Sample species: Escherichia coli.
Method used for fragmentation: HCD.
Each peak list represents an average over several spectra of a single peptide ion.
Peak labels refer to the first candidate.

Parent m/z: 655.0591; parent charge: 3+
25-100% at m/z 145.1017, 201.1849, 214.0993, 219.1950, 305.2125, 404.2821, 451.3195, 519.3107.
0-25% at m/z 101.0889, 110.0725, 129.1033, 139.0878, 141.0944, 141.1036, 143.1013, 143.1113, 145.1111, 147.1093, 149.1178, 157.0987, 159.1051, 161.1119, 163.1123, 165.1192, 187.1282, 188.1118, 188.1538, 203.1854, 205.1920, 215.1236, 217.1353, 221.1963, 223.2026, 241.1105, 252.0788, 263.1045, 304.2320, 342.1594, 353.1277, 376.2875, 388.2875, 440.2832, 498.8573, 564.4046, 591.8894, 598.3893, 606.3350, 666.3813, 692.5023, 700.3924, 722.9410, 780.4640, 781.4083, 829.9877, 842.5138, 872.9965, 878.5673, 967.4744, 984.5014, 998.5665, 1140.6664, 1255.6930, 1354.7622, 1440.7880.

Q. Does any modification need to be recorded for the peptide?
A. Yes, the peptide has an iTRAQ 8-plex tag on the N-terminus, an iTRAQ 8-plex tag on K7 and an iTRAQ 8-plex tag on K9.

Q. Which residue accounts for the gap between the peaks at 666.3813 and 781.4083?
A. Gap 115.0270: aspartate (D), residue mass 115.0269.

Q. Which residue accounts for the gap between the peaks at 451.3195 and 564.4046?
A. Gap 113.0851: leucine or isoleucine (L/I), residue mass 113.0841.

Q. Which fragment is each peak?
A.
y1 451.3195
y2 564.4046
y3++ 498.8573
y5++ 591.8894
y7++ 722.9410
b1 404.2821
b2 519.3107
b3 666.3813
b4 781.4083
b6 967.4744
b7++ 700.3924
a1 376.2875
tag ion 305.2125

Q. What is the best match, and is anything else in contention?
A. (+304.21)-VDFDADK(+304.21)LK(+304.21)
Certainty: secure

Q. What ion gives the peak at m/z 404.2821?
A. The m/z 404.2821 peak is b1, meaning the first residue (V), charge 1+.